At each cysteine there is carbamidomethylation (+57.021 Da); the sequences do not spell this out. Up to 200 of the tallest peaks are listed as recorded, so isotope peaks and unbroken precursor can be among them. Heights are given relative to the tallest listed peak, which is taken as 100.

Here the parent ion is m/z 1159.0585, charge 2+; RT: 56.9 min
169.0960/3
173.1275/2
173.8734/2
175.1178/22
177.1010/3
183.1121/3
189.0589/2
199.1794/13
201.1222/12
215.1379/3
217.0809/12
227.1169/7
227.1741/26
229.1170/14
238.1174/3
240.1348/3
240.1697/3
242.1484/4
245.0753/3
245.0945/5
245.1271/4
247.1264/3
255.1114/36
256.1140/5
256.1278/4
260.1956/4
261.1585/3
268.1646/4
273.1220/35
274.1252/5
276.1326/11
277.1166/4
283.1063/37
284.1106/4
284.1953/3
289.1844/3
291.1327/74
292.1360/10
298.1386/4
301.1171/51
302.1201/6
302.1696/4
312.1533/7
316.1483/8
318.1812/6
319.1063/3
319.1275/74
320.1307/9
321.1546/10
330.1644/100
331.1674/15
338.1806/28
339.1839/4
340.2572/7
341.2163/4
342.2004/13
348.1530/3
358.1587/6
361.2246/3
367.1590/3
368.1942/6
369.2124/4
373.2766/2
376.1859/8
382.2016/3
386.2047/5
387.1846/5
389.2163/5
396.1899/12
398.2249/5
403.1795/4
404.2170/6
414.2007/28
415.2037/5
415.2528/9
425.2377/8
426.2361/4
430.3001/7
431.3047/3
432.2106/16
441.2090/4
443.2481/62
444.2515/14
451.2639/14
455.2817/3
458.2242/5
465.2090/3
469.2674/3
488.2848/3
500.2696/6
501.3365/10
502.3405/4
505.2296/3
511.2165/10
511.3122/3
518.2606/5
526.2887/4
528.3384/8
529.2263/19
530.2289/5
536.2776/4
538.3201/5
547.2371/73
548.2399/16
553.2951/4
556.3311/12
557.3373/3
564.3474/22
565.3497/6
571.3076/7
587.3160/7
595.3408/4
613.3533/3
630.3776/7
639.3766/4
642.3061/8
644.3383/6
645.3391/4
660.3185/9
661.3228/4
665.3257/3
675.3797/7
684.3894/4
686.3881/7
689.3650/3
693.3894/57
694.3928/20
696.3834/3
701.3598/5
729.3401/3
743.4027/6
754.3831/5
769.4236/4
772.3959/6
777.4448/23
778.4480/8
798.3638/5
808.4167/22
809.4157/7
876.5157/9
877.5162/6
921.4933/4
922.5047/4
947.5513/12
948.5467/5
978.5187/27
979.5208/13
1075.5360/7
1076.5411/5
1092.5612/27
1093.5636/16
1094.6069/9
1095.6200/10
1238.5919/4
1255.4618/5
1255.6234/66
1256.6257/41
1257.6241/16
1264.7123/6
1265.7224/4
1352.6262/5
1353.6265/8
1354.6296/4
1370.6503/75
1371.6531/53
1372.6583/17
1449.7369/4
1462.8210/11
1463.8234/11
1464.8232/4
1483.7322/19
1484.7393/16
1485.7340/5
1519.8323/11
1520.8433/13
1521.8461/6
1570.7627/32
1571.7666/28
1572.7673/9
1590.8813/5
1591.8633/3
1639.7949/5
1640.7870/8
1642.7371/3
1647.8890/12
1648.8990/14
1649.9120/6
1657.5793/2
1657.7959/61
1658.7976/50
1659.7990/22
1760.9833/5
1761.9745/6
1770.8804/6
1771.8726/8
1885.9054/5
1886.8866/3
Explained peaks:
* 173.1275 = internal IS-CO
* 175.1178 = y1
* 183.1121 = internal IS-H2O
* 199.1794 = internal LI-CO
* 201.1222 = internal IS
* 217.0809 = internal DE-CO
* 227.1741 = internal LI
* 229.1170 = internal LD
* 245.0753 = internal DE
* 261.1585 = internal FL
* 291.1327 = a2
* 292.1360 = a2 iso1
* 298.1386 = internal DIS-H2O
* 301.1171 = b2-H2O
* 302.1201 = b2-H2O iso1
* 316.1483 = internal DIS
* 319.1275 = b2
* 320.1307 = b2 iso1
* 321.1546 = y2-NH3
* 338.1806 = y2
* 339.1839 = y2 iso1
* 342.2004 = internal LDI
* 358.1587 = internal LDE
* 376.1859 = internal FLD
* 403.1795 = internal DISS
* 404.2170 = a3
* 414.2007 = b3-H2O
* 415.2037 = b3-H2O iso1
* 432.2106 = b3
* 451.2639 = y3
* 529.2263 = b4-H2O
* 530.2289 = b4-H2O iso1
* 547.2371 = b4
* 548.2399 = b4 iso1
* 564.3474 = y4
* 565.3497 = y4 iso1
* 642.3061 = b5-H2O
* 660.3185 = b5
* 661.3228 = b5 iso1
* 675.3797 = y5-H2O
* 693.3894 = y5
* 694.3928 = y5 iso1
* 729.3401 = b6-H2O
* 808.4167 = y6
* 809.4157 = y6 iso1
* 921.4933 = y7
* 922.5047 = y7 iso1
* 978.5187 = y8
* 979.5208 = y8 iso1
* 1075.5360 = y9-NH3
* 1076.5411 = y9-NH3 iso1
* 1092.5612 = y9
* 1093.5636 = y9 iso1
* 1238.5919 = y10-NH3
* 1255.6234 = y10
* 1256.6257 = y10 iso1
* 1257.6241 = y10 iso2
* 1353.6265 = y11-NH3
* 1354.6296 = y11-NH3 iso1
* 1370.6503 = y11
* 1371.6531 = y11 iso1
* 1372.6583 = y11 iso2
* 1483.7322 = y12
* 1484.7393 = y12 iso1
* 1485.7340 = y12 iso2
* 1570.7627 = y13
* 1571.7666 = y13 iso1
* 1572.7673 = y13 iso2
* 1639.7949 = y14-H2O
* 1640.7870 = y14-H2O iso1
* 1657.7959 = y14
* 1658.7976 = y14 iso1
* 1659.7990 = y14 iso2
* 1770.8804 = y15
* 1771.8726 = y15 iso1
* 1885.9054 = y16
Proposed peptides:
* (ac)-EFLDISSIDYNGLDELIYR (70%)
* something else (30%)
Observed mass: 2316.102 Da

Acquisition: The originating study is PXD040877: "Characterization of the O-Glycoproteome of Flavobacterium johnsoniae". Taxon: Flavobacterium johnsoniae UW101. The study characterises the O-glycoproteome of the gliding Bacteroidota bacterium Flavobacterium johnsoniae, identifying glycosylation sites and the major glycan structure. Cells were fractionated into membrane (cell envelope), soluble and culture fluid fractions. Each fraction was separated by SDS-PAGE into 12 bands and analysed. Cleavage enzyme: trypsin. The data come from Orbitrap Fusion Lumos.